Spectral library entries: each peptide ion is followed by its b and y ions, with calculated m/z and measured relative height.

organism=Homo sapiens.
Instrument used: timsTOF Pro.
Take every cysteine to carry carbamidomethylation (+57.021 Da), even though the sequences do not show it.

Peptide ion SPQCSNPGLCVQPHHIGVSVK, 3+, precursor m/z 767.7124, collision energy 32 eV
* 489.303 [60] = y5
* 602.387 [16] = y6
* 674.256 [17] = b6
* 737.403 [100] = y13^2+
* 739.446 [53] = y7
* 914.978 [67] = y17^2+
* 994.993 [57] = y18^2+

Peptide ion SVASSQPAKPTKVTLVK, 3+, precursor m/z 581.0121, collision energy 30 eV
* 246.181 [20] = y2
* 345.177 [18] = b4
* 460.313 [9] = y4
* 559.381 [25] = y5
* 560.267 [19] = b6
* 591.384 [70] = y11^2+
* 641.362 [8] = b13^2+
* 655.414 [18] = y12^2+
* 687.476 [13] = y6
* 698.930 [31] = y13^2+
* 742.446 [32] = y14^2+
* 777.964 [100] = y15^2+
* 885.577 [19] = y8
* 1013.672 [5] = y9
* 1181.762 [6] = y11

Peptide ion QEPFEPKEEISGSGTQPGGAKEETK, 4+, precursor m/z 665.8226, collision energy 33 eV
* 248.160 [94] = y2
* 355.161 [40] = b3
* 381.703 [84] = y7^2+
* 458.740 [89] = y9^2+
* 506.246 [8] = y4
* 557.756 [51] = b9^2+
* 631.272 [41] = b5
* 634.341 [49] = y5
* 645.320 [50] = y13^2+
* 657.814 [28] = b11^2+
* 673.831 [94] = y14^2+
* 686.325 [55] = b12^2+
* 717.347 [76] = y15^2+
* 762.399 [76] = y7
* 819.421 [30] = y8
* 916.473 [100] = y9
* 966.979 [47] = y19^2+
* 1015.505 [67] = y20^2+
* 1080.027 [46] = y21^2+
* 1145.580 [33] = y11
* 1202.601 [54] = y12